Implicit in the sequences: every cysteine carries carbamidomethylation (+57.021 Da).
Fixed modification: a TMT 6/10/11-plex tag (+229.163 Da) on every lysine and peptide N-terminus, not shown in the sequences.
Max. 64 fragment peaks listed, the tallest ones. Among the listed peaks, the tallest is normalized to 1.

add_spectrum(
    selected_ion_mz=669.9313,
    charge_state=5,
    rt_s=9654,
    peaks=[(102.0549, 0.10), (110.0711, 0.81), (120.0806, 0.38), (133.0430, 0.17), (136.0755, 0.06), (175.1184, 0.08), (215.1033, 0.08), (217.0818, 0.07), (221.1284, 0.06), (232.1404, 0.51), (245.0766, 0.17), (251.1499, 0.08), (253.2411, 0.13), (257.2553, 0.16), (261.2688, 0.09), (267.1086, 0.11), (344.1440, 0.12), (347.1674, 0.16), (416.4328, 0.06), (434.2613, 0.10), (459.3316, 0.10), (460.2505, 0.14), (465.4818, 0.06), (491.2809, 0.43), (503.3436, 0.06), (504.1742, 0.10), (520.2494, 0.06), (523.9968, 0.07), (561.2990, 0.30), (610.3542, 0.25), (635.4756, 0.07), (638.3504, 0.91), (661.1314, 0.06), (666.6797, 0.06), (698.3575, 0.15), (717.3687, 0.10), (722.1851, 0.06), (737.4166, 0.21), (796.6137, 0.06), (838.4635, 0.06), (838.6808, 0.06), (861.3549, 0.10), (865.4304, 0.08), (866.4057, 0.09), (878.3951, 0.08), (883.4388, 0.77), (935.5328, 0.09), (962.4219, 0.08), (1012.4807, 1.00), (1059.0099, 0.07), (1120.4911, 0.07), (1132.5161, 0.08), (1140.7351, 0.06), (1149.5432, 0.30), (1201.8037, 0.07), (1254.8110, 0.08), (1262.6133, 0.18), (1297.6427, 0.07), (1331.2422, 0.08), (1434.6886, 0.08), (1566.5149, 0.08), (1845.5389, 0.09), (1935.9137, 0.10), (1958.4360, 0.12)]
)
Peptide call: GFGFVTFRDPQCVDEVLHEGQHTIDGR [0.99]
Modifications: only the fixed ones
Elemental formula: C144[13C]4H222N41[15N]O45S
Theoretical neutral mass: 3344.6199 Da
Precursor error: +0.1 ppm
Explained intensity: 76%
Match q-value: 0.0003
Source protein: RNA-binding protein Musashi (MGAL_10B036119, A0A8B6D2Y9)
Position in protein: 50-76
Taxon: Mytilus galloprovincialis
Neutral mass: 3344.620 Da
Residues the ladder does not order: G1-F2, F7-V16, G20-Q21
Fragment assignments:
- 175.12: y1
- 232.14: y2
- 347.17: y3
- 460.25: y4
- 561.30: y5
- 698.36: y6
- 883.44: y8
- 1012.48: y9
- 1149.54: y10
- 1262.61: y11
- 434.26: b2
- 491.28: b3
- 638.35: b4
- 737.42: b5
- 838.46: b6
- 865.43: y8-H2O
- 866.41: y8-NH3
- 1132.52: y10-NH3
- 1434.69: b23-H2O^2+
- 610.35: a4
- 215.10: internal VD
- 217.08: internal DE-CO
- 245.08: internal DE
- 251.15: internal LH
- 267.11: internal HE
- 344.14: internal VDE
- 504.17: internal CVDE
- 520.25: internal TFRD
- 102.05: immonium E
- 110.07: immonium H
- 120.08: immonium F
- 133.04: immonium C(cam)

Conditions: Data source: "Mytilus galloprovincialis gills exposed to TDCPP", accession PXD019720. The material is from Mytilus galloprovincialis. Recorded for this sample: run type: fraction series; material: gills; mixed conditions: control, solvent control (acetone) and TDCPP 10 µg/L at 7 and 28 days; extract: high pH reversed-phase peptide fraction; fraction: fraction 4. Protease for the digest: trypsin. Measurements were performed with LTQ Orbitrap Elite as the instrument.